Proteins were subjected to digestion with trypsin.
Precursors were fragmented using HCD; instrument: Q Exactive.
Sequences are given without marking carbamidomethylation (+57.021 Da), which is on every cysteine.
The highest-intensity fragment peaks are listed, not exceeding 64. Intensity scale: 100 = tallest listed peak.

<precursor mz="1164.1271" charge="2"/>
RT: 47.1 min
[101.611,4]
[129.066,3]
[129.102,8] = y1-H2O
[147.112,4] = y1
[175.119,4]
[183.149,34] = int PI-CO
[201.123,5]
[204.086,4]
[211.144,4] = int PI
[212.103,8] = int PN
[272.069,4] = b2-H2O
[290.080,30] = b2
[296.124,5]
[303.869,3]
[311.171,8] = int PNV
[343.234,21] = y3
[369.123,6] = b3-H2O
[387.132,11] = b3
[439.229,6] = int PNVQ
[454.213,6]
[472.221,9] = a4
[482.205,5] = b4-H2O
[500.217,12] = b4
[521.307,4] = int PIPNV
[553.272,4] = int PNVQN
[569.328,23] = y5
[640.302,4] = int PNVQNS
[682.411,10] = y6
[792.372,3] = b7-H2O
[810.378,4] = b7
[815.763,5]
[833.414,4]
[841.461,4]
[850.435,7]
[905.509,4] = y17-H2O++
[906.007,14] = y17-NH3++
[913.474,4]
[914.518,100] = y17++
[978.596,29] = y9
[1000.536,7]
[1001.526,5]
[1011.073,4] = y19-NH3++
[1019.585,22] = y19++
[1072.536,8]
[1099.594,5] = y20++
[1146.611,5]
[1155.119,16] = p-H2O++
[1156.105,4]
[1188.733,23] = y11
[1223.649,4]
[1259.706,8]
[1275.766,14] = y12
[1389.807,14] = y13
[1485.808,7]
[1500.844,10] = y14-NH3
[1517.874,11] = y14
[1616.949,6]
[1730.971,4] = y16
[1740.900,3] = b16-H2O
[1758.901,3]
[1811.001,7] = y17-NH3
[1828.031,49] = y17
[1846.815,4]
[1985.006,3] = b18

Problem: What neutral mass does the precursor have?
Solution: The neutral mass is 2326.240 Da, from (m/z − 1.00728) × 2.

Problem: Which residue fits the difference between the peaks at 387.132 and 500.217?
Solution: The two peaks differ by 113.085; this matches leucine or isoleucine (L/I), residue mass 113.084.

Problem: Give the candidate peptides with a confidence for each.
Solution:
1) ECPIPNVQNSPIPAKLPEPVK (confidence 99%)

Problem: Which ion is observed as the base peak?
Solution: It is y17++ at m/z 914.518: the last 17 residues (PNVQNSPIPAKLPEPVK), charge 2+.

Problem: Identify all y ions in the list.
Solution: y1, y3, y5, y6, y9, y11, y12, y13, y14, y16, y17, y19 and y20.